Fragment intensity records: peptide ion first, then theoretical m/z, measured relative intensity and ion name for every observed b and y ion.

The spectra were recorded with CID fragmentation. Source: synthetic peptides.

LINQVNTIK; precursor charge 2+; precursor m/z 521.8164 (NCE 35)
[
227.175   180 b(2)+
260.197   10 y(2)+
341.218   40 b(3)+
361.245   40 y(3)+
408.732   200 y(7)++
465.274   50 y(8)++
469.277   50 b(4)+
475.287   140 y(4)+
568.345   60 b(5)+
574.356   160 y(5)+
682.388   20 b(6)+
702.414   100 y(6)+
783.436   10 b(7)+
816.457   1000 y(7)+
896.520   30 b(8)+
929.541   20 y(8)+
]

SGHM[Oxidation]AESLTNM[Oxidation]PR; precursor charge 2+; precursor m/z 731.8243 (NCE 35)
[
272.172   169 y(2)+
282.120   46 b(3)+
419.207   62 y(3)+
429.155   92 b(4)+
482.232   108 y(8)++
500.192   323 b(5)+
522.724   15 b(10)++
533.250   77 y(4)+
596.242   31 b(11)++
629.235   215 b(6)+
634.298   277 y(5)+
644.768   15 b(12)++
659.798   1000 y(11)++
688.308   62 y(12)++
716.267   46 b(7)+
747.382   123 y(6)+
829.351   108 b(8)+
834.414   308 y(7)+
930.399   62 b(9)+
963.456   200 y(8)+
1034.494   338 y(9)+
1044.442   62 b(10)+
1181.529   231 y(10)+
1191.477   92 b(11)+
]

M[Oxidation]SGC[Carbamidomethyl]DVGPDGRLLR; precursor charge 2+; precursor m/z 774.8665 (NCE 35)
[
235.075   20 b(2)+
288.203   20 y(2)+
292.096   10 b(3)+
401.287   40 y(3)+
413.748   20 y(7)++
442.259   50 y(8)++
452.127   20 b(4)+
491.793   1000 y(9)++
549.307   60 y(10)++
557.388   30 y(4)+
567.154   230 b(5)+
574.727   40 b(11)++
614.410   980 y(5)+
629.322   30 y(11)++
631.269   20 b(12)++
657.833   160 y(12)++
666.222   110 b(6)+
687.811   40 b(13)++
701.349   50 y(13)++
723.244   50 b(7)+
729.437   220 y(6)+
826.489   40 y(7)+
883.511   50 y(8)+
935.323   300 b(9)+
982.579   330 y(9)+
1261.530   10 b(12)+
1374.614   80 b(13)+
1401.690   10 y(13)+
]

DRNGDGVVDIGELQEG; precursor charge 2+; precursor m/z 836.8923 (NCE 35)
[
333.140   100 y(3)+
443.200   33 b(4)+
446.225   100 y(4)+
464.710   167 b(9)++
549.762   233 b(11)++
558.227   200 b(5)+
575.267   67 y(5)+
614.284   133 b(12)++
615.248   100 b(6)+
632.289   433 y(6)+
670.826   133 b(13)++
714.317   300 b(7)+
734.855   367 b(14)++
745.373   267 y(7)+
779.379   167 y(15)++
799.376   1000 b(15)++
813.385   733 b(8)+
860.400   300 y(8)+
928.412   300 b(9)+
959.468   133 y(9)+
1041.496   933 b(10)+
1058.536   67 y(10)+
1098.517   133 b(11)+
1115.558   67 y(11)+
1227.560   267 b(12)+
1340.644   267 b(13)+
1401.649   67 y(14)+
1468.703   67 b(14)+
]